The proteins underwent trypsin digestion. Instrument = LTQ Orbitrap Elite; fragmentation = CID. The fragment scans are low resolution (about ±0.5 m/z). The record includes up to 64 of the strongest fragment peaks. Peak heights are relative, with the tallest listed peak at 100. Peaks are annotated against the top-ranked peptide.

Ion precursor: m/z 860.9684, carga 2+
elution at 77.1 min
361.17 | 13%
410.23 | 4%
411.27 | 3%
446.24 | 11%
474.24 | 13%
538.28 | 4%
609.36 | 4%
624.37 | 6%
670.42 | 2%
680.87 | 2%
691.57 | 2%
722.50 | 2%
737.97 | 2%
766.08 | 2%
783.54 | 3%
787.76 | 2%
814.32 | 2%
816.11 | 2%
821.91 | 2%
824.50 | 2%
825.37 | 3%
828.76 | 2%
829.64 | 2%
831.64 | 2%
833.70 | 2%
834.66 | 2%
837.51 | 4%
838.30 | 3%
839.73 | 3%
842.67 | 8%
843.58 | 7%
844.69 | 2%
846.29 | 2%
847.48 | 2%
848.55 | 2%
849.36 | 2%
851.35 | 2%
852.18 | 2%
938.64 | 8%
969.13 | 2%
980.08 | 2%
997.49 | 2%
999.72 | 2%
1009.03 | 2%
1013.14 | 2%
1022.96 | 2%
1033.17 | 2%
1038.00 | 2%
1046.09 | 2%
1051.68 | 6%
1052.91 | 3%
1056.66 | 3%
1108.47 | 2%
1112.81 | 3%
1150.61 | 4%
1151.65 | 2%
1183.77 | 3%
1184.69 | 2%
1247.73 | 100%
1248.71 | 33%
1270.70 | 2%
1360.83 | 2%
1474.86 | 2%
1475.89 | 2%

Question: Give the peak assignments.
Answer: 361.17 = b(3); 446.24 = a(4); 474.24 = b(4); 538.28 = y(4); 609.36 = y(5); 624.37 = y(11)^2; 670.42 = b(6); 680.87 = y(12)^2; 783.54 = b(7); 837.51 = y(7); 938.64 = y(8); 1051.68 = y(9); 1112.81 = b(10); 1150.61 = y(10); 1151.65 = y(10) 13C; 1183.77 = b(11); 1184.69 = b(11) 13C; 1247.73 = y(11); 1248.71 = y(11) 13C; 1360.83 = y(12); 1474.86 = y(13); 1475.89 = y(13) 13C

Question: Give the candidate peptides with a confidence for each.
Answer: FVNIPVITDIASEFR
ID confidence: 0.99

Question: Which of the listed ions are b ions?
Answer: b3, b4, b6, b7, b10 and b11.